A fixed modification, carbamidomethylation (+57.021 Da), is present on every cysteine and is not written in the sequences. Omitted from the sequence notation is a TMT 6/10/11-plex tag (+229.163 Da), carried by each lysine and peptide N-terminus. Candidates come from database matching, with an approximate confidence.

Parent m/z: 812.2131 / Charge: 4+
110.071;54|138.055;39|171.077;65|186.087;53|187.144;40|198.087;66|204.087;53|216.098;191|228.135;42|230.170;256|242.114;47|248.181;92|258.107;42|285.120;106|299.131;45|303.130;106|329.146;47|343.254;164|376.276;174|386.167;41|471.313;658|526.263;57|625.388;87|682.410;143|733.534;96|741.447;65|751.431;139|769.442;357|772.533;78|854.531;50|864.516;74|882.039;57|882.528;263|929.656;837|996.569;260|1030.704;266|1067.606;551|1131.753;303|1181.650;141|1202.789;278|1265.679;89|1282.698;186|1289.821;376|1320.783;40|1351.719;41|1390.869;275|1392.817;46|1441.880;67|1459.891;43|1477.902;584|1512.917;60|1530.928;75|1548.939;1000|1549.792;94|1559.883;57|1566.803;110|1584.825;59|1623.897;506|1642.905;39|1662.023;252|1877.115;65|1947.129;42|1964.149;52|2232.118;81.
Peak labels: 376.276 is y1 +K; 733.534 is y2 +K; 929.656 is y4 +PV; 1030.704 is y5 +T; 1131.753 is y6 +T; 1202.789 is y7 +A; 1289.821 is y8 +S; 1390.869 is y9 +T; 1477.902 is y10 +S; 1548.939 is y11 +A; 1662.023 is y12 +I; 882.039 is y13^2+ +T; 1877.115 is y14 +N; 1964.149 is y15 +S; 343.254 is b1 +L; 471.313 is b2 +Q; 625.388 is b4 +PG; 682.410 is b5 +G; 769.442 is b6 +S; 882.528 is b7 +L; 996.569 is b8 +N; 1067.606 is b9 +A; 1181.650 is b10 +N; 1282.698 is b11 +T; 1584.825 is b14 +SNT; 1459.891 is y10-H2O; 1530.928 is y11-H2O; 1947.129 is y15-NH3; 751.431 is b6-H2O; 864.516 is b7-H2O; 1265.679 is b11-NH3; 1351.719 is b12-H2O; 1566.803 is b14-H2O; 741.447 is a6; 854.531 is a7; 186.087 is int(NA); 198.087 is int(NT-H2O); 216.098 is int(NT); 228.135 is int(LN); 285.120 is int(NTS-H2O); 303.130 is int(NTS); 526.263 is int(PGGSLN); 230.170 is whole tag
First choice: LQPGGSLNANTSNTIASTSATTPVKK (firm)
PTMs: only the fixed ones
Calculated monoisotopic mass: 3244.8236 Da
Share of listed intensity explained: 85%
Backbone bonds with an ion: 23 of 25
Protein: Sciellin (SCEL, O95171)
Observed mass: 3244.823 Da

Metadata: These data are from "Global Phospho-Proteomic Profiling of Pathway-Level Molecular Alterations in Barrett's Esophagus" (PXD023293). The specimen is from Homo sapiens. The sample: material: esophageal biopsy; multiplexed: Barrett's esophagus, paired adjacent normal and non-Barrett's control biopsies. The protein sample was treated with trypsin for digestion. Which instrument? Q Exactive HF-X. Fragment peaks have been charge-reduced to 1+ wherever their charge could be determined.